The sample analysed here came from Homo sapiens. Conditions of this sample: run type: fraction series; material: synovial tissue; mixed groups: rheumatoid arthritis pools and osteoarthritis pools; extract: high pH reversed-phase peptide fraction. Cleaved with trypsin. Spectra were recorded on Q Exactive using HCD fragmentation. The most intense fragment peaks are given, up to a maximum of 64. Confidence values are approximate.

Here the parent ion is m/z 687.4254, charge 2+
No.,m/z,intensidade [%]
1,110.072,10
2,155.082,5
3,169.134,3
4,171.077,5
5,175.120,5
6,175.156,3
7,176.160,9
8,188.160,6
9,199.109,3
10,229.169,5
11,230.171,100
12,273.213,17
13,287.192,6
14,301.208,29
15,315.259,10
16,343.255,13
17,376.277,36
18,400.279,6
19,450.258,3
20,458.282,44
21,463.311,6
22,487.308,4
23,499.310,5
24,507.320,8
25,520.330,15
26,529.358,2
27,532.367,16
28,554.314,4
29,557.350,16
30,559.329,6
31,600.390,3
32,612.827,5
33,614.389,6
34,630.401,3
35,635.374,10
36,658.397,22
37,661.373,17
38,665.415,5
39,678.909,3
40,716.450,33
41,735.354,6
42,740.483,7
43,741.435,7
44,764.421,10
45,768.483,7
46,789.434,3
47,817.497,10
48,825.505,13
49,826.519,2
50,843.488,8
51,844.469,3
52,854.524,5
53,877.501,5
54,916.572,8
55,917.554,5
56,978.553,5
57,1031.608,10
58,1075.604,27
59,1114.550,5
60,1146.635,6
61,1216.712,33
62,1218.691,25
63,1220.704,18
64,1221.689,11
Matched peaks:
y1 +K(+229.16)	376.28
y2 +S	463.31
y3 +G	520.33
y5 +PV	716.45
y6 +T	817.50
y7 +V	916.57
y8 +D	1031.61
b1 +(+229.16)-I	343.26
b2 +D	458.28
b3 +V	557.35
b4 +T	658.40
b6 +PV	854.52
a1	315.26
a3	529.36
a4	630.40
precursor-17^2	678.91
whole tag	230.17
Top hit: (+229.16)-IDVTPVGSK(+229.16)
Posterior probability: 0.99
Alternatives: none close
Mods: a TMT 6/10/11-plex tag on the N-terminus and a TMT 6/10/11-plex tag on K9 | Precursor mass error: +2.2 ppm | Share of listed intensity explained: 45% | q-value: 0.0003 | Protein match: Titin (TTN, Q8WZ42) | Neutral mass: 1372.836 Da | Order not shown by the fragments: P5-V6